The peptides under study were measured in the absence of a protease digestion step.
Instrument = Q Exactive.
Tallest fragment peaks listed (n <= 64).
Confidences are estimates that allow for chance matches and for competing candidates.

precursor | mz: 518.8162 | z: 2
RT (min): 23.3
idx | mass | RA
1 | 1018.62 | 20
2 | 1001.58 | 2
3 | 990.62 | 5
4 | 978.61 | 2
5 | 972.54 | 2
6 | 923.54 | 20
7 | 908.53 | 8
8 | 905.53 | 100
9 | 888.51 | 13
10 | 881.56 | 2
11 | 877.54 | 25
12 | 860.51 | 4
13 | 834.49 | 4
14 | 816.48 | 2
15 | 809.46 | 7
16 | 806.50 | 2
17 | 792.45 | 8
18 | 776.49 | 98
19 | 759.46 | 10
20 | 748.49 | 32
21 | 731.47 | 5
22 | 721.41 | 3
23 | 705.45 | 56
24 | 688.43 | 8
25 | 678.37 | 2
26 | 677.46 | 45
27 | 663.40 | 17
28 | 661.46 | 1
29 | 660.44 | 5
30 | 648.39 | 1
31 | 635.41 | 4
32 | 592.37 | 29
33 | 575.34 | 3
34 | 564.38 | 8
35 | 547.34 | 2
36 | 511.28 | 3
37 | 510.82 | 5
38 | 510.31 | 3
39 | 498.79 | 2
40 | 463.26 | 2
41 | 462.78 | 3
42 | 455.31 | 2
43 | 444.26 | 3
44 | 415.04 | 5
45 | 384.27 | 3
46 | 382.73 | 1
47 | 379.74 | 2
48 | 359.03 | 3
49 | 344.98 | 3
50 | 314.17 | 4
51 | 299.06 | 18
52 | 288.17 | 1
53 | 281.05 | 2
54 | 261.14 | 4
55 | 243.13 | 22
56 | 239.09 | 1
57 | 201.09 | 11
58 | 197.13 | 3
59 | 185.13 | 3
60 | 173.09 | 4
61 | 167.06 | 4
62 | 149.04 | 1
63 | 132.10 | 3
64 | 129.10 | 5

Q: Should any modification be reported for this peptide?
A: No, nothing to report.

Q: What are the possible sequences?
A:
1. KVRAHLAEL (firm, 99%)

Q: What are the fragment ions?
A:
905.53,b8
776.49,b7
705.45,b6
677.46,a6
748.49,a7
592.37,b5
243.13,y2-H2O
888.51,b8-NH3
201.09,AE internal
759.46,b7-NH3
688.43,b6-NH3
908.53,y8
564.38,a5
809.46,y7
261.14,y2
314.17,y3-H2O
173.09,AE-CO internal
575.34,b5-NH3
510.31,precursor-NH3++
132.10,y1
384.27,b3
185.13,LA internal
444.26,b8-H2O++
379.74,b7-H2O++
455.31,b4
288.17,b5-NH3++